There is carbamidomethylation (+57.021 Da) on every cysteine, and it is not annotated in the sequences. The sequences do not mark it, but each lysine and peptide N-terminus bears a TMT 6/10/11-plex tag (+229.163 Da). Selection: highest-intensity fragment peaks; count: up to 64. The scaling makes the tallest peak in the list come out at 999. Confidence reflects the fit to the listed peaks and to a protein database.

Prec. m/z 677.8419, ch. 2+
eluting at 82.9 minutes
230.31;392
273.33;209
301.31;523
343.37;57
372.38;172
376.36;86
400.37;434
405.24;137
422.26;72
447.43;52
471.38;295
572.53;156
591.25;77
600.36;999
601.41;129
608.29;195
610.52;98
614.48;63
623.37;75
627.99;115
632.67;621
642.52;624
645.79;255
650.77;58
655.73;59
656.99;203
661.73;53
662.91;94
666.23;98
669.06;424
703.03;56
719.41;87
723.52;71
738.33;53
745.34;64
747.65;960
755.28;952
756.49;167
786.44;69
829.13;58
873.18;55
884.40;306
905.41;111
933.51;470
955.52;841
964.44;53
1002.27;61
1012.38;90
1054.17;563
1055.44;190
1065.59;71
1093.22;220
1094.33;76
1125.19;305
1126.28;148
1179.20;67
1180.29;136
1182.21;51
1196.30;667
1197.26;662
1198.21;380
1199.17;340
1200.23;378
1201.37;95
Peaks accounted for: y3+ +CSR 422.26, y4+ +W 608.29, y5+ +F 755.28, y6+ +E 884.40, y7+ +A 955.52, y8+ +V 1054.17, b1+ +A 301.31, b2+ +V 400.37, b3+ +A 471.38, b4+ +E 600.36, b5+ +F 747.65, b6+ +W 933.51, y3-NH3+ 405.24, y4-NH3+ 591.25, y5-NH3+ 738.33, a1+ 273.33, a2+ 372.38, a5+ 719.41, a7+ 1065.59, precursor-H2O++ 669.06, b4+ isotope 601.41
Best candidate: AVAEFWCSR [confident, 99%]
Elemental formula: C58[13C]4H92N15[15N]O16S | Calculated mass: 1353.6702 Da | Mass error: -0.7 ppm | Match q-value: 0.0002 | Protein match: Protein-glucosylgalactosylhydroxylysine glucosidase (PGGHG, Q32M88) | Protein positions: 402-410 | Taxon: Homo sapiens

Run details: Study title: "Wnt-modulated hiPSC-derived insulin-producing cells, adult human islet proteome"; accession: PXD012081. The specimen is from Homo sapiens. Recorded for this sample: run type: fraction series; material: hiPSC-derived pancreatic endocrine cells and adult pancreatic islets (mixed in TMT pool); extract: basic pH reversed-phase peptide fraction. Peptides were generated by digestion with trypsin. Note that the data were acquired on Orbitrap Fusion with CID fragmentation. MS2 resolution: low (0.5 m/z tolerance).